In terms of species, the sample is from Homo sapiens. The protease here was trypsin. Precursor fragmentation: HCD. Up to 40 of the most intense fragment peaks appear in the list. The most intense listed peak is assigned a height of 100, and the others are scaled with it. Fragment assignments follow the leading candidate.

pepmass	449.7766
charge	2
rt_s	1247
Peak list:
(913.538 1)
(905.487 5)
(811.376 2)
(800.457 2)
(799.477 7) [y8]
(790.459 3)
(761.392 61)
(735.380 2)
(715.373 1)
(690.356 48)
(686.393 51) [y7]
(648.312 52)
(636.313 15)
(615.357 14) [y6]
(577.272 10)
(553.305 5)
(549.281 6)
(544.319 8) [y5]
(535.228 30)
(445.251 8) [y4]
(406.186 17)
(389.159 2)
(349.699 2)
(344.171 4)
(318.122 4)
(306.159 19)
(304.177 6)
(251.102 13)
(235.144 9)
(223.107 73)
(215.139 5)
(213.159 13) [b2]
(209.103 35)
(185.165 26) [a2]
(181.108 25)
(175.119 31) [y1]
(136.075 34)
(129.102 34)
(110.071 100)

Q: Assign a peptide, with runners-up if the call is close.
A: VLAAVQAAR
Posterior probability: 99%